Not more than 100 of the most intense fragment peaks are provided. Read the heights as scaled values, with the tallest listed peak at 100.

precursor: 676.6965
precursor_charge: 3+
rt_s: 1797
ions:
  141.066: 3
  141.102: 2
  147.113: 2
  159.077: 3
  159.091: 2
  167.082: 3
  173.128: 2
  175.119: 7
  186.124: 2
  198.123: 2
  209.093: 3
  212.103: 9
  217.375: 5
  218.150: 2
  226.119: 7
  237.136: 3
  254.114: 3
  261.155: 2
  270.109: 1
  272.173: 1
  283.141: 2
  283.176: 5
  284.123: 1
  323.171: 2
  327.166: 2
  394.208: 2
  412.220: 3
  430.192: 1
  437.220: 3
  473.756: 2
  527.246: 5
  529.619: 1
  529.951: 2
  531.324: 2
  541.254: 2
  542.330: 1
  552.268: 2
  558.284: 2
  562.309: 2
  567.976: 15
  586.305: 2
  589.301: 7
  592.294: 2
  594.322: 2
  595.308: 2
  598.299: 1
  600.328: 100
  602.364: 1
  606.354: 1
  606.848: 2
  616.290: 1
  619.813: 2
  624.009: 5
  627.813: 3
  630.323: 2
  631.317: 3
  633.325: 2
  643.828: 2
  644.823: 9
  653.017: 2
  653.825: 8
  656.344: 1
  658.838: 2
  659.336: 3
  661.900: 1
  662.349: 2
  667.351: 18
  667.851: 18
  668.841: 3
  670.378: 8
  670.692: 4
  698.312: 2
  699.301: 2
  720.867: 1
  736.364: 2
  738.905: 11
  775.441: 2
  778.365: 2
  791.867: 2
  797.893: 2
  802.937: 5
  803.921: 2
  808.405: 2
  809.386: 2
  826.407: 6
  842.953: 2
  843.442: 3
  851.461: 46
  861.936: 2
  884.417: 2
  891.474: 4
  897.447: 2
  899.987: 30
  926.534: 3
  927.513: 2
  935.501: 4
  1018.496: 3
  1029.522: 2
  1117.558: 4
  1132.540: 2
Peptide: ASAPPQHQERPGAVAIGSVR
Estimated confidence: almost certain
Formula: C86H142N30O27
Monoisotopic mass: 2027.0661 Da
Error: +0.8 ppm
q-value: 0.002
Protein: Ataxin-2-like protein (Atxn2l, Q7TQH0)
Location: 79-98
Measured neutral mass: 2027.068 Da
Residues whose order the peaks leave open: E9-R10, P11-V14, I16-V19
Fragment matches:
  175.12 y(1)+
  531.32 y(5)+
  602.36 y(6)+
  926.53 y(10)+
  606.35 y(12)++
  670.38 y(13)++
  738.91 y(14)++
  802.94 y(15)++
  851.46 y(16)++
  899.99 y(17)++
  600.33 y(17)+++
  935.50 y(18)++
  624.01 y(18)+++
  653.02 y(19)+++
  159.08 b(2)+
  327.17 b(4)+
  552.27 b(6)+
  842.95 y(16)-NH3++
  891.47 y(17)-NH3++
  141.07 b(2)-H2O+
  212.10 b(3)-H2O+
  619.81 b(12)-H2O++
  670.69 p-H2O+++
  226.12 int PGA
  323.17 int PPQ
  394.21 int APPQ

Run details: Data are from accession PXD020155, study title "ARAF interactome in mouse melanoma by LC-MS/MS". The sample material stems from Mus musculus. The study asks which proteins bind ARAF in NRAS-mutated mouse melanoma cells. Endogenous ARAF was immunoprecipitated from ARAF-only cells (BRAF and CRAF double knockout, 5 replicates) and from control cells with shRNA knockdown of ARAF (4 replicates). The immune complexes were compared by label-free quantitative LC-MS/MS. Conditions of this sample: strain: NRAS-mutated mouse melanoma cells; material: cultured melanoma cells; medium: HAM F-12 with 10% fetal bovine serum; extract: anti-ARAF immunoprecipitation, on-bead tryptic digest. Digestion enzyme: trypsin. Peptides were fragmented with HCD and the spectra were recorded on Q Exactive HF-X.